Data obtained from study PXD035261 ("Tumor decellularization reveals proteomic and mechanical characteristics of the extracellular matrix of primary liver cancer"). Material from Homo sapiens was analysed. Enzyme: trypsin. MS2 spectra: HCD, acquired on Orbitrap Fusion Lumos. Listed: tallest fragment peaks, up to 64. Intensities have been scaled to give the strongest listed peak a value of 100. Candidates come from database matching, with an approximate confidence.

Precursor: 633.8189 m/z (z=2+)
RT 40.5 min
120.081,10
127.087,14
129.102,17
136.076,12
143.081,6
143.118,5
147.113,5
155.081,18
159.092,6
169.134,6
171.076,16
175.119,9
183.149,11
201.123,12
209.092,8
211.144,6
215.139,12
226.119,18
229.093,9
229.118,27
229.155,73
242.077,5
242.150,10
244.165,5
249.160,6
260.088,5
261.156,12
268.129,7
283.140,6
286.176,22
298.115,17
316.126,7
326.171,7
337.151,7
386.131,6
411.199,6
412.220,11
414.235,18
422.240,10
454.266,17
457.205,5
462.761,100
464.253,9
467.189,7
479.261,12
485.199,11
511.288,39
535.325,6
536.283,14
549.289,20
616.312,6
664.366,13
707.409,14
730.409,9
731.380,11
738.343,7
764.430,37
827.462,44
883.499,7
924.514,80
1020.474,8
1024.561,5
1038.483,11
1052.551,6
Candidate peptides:
1. GSDGSVGPVGPAGPI (very high)
Modified residues: none; Elemental formula: C54H87N15O20; Monoisotopic mass: 1265.6252 Da; Matched intensity: 32%; Bond coverage: 7 of 14; Protein: Collagen alpha-2(I) chain (COL1A2, P08123); Measured neutral mass: 1265.623 Da; Residues whose order the peaks leave open: G1-D3, G4-V6, P8-V9, P11-A12, P14-I15
Fragment annotation: {"229.16": "y2", "511.29": "y6", "764.43": "y9", "286.18": "y3", "226.12": "int GPA", "454.27": "y5", "707.41": "y8", "479.26": "int PVGPAG", "485.20": "b6-H2O", "1038.48": "b13", "422.24": "int PVGPA", "1020.47": "b13-H2O", "738.34": "b9-H2O", "283.14": "int GPAG", "211.14": "y2-H2O", "386.13": "b5-H2O", "260.09": "b3", "242.08": "b3-H2O"}